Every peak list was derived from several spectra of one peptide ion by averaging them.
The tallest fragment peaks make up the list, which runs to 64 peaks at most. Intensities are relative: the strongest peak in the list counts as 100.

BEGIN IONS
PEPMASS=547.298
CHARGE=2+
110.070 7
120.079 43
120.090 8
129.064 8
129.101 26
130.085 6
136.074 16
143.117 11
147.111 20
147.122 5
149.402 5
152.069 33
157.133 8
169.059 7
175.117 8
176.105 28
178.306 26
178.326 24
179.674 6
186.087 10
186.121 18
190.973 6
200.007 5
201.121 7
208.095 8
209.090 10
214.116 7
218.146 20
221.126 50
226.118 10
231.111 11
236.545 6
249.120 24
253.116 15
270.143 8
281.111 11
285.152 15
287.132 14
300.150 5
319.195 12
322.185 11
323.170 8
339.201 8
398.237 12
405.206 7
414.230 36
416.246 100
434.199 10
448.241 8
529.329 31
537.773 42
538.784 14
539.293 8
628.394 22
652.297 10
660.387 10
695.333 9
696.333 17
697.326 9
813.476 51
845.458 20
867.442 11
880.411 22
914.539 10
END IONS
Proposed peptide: F(+31.99)TGQVLPTAK
Probability correct: 99%
Mods: dioxidation on F1
Calculated mass: 1092.5815 Da
Explained intensity: 46%
Cleavages seen: 8 of 9
Order not fixed by the main ion series: G3-Q4
Explained peaks: 416.246 y4; 813.476 y8; 120.079 imm. F; 152.069 a1; 529.329 y5; 129.101 y1-H2O; 628.394 y6; 147.111 y1; 218.146 y2; 285.152 internal GQV; 253.116 a2; 538.784 prec-NH3^2; 287.132 internal TGQ; 398.237 y4-H2O; 319.195 y3; 281.111 b2; 914.539 y9; 270.143 internal PTA; 539.293 prec-NH3^2 isotope; 201.121 y2-NH3; 130.085 y1-NH3

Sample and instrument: The sample is from Escherichia coli. How were the ions fragmented? By HCD.